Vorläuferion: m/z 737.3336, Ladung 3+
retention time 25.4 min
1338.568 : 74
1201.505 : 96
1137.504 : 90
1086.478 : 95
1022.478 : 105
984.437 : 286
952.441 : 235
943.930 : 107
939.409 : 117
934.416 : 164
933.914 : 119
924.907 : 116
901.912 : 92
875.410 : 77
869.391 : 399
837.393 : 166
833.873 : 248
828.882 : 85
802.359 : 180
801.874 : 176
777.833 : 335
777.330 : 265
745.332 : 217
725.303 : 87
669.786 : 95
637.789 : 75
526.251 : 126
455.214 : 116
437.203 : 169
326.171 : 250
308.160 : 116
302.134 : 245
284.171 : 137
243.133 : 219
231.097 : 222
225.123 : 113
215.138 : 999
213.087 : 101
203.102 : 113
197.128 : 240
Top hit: ELTEALSQHDFHEQNM(+15.99)HK
Certainty: 99%
Calculated monoisotopic mass: 2208.9858 Da | Precursor error: -3.1 ppm | Bond coverage: 10 of 17 | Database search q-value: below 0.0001 | From protein: 2,3-bisphosphoglycerate-independent phosphoglycerate mutase (gpmI, A5FJ26) | Location: 265-282 | Protein's organism: Flavobacterium johnsoniae | Observed mass: 2208.979 Da | Order not shown by the fragments: E1-L2, S7-Q8, H12-M16, H17-K18
Peak annotations: 203.10 (int. TE-CO); 213.09 (int. TE-H2O); 215.14 (a2); 225.12 (b2-H2O); 231.10 (int. TE); 243.13 (b2); 284.17 (y2); 302.13 (int. TEA); 326.17 (b3-H2O); 455.21 (b4-H2O); 526.25 (b5-H2O); 637.79 (y10-CH4SO^2); 669.79 (y10^2); 725.30 (y11-NH3^2); 745.33 (y12-CH4SO^2); 777.33 (y12^2); 777.83 (y12^2+i); 801.87 (y13-CH4SO^2); 833.87 (y13^2); 837.39 (y14-CH4SO^2); 869.39 (y14^2); 875.41 (y7-CH4SO); 901.91 (y15-CH4SO^2); 924.91 (y15-H2O^2); 933.91 (y15^2); 934.42 (y15^2+i); 939.41 (y7); 952.44 (y16-CH4SO^2); 984.44 (y16^2); 1022.48 (y8-CH4SO); 1086.48 (y8); 1137.50 (y9-CH4SO); 1201.51 (y9); 1338.57 (y10)

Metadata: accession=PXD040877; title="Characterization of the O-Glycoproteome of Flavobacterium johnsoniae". Sample origin: Flavobacterium johnsoniae UW101. Conditions of this sample: strain: UW101; extract: SDS-PAGE gel bands, trypsin digest. The digestion used trypsin. Instrument of acquisition: Orbitrap Fusion Lumos.